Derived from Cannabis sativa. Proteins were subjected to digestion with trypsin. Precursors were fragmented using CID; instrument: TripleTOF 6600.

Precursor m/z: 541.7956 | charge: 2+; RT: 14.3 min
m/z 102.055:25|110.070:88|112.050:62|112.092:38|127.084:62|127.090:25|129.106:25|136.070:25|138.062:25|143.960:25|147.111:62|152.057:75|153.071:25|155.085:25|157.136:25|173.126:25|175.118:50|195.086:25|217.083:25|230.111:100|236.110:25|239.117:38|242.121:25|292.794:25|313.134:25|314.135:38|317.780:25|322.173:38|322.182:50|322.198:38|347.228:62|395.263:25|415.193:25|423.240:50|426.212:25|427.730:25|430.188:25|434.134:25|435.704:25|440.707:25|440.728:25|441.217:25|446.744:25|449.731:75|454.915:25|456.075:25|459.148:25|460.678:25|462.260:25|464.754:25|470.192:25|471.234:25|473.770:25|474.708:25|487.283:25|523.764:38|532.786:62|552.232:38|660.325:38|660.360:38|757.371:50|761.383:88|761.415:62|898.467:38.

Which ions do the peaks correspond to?
* 147.111 = y1 +K
* 347.228 = y3 +VT
* 462.260 = y4 +D
* 660.360 = y6 +PT
* 761.415 = y7 +T
* 898.467 = y8 +H
* 449.731 = y8(2+)
* 322.182 = b3 +ALH
* 423.240 = b4 +T
* 322.173 = y6-NH3(2+)
* 440.728 = y8-H2O(2+)
* 441.217 = y8-NH3(2+)
* 157.136 = a2
* 532.786 = precursor-H2O(2+)
* 314.135 = int(PTD)
* 110.070 = H immonium

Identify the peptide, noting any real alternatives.
ALHTPTDVTK
Assignment confidence: 95%

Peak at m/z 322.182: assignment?
The ion b3 gives the peak at m/z 322.182; it corresponds to the first 3 residues (ALH), charge 1+.

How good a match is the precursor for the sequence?
A theoretical m/z of 541.7957 puts the error at -0.1 ppm.

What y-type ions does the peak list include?
y1, y3, y4, y6, y7 and y8.